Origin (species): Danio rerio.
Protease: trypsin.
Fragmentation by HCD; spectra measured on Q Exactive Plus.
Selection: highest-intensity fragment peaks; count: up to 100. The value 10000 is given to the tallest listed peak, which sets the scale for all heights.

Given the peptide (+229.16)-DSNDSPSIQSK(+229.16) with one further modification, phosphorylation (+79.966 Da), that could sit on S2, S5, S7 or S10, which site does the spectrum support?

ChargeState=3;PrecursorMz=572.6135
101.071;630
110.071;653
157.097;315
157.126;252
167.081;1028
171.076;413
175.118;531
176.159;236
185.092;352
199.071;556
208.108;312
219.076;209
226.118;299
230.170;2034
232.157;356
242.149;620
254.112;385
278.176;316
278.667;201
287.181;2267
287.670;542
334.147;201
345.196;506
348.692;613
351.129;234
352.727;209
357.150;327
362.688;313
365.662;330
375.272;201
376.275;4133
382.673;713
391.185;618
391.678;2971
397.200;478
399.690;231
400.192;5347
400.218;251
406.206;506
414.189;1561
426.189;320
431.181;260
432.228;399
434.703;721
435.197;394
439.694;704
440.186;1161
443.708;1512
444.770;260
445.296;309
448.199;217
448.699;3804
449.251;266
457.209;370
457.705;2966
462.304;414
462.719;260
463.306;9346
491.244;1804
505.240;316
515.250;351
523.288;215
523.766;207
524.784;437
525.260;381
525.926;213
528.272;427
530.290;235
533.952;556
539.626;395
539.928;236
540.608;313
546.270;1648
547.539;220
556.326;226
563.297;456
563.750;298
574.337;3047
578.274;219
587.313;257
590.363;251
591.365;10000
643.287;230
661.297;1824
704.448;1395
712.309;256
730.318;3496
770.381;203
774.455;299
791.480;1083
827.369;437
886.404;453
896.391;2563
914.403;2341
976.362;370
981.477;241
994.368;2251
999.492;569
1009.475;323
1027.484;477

Assigned site S5: (+229.16)-DSNDS(+79.97)PSIQSK(+229.16). Compatible with y6++ at 444.770 and y5 at 791.480: S5. Not compatible: S7. Evidence: b2 at 432.228, b3 at 546.270 and b4 at 661.297. Fits S5. Does not fit S2. Fits S5, not S10: y2 at 463.306, y3 at 591.365 and y4 at 704.448.

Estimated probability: 0.99
Peak labels:
* 101.071 = immonium Q
* 157.097 = PS-CO internal
* 167.081 = PS-H2O internal
* 185.092 = PS internal
* 230.170 = intact tag
* 232.157 = y2++
* 242.149 = IQ internal
* 287.181 = y3-H2O++
* 287.670 = y3-NH3++
* 345.196 = b1
* 352.727 = y4++
* 376.275 = y1
* 432.228 = b2
* 444.770 = y6++
* 445.296 = y2-H2O
* 463.306 = y2
* 528.272 = y7++
* 546.270 = b3
* 574.337 = y3-NH3
* 591.365 = y3
* 643.287 = b4-H2O
* 661.297 = b4
* 704.448 = y4
* 730.318 = b5-H3PO4
* 774.455 = y5-NH3
* 791.480 = y5
* 827.369 = b6-H3PO4
* 914.403 = b7-H3PO4
* 994.368 = b7-H2O
* 1027.484 = b8-H3PO4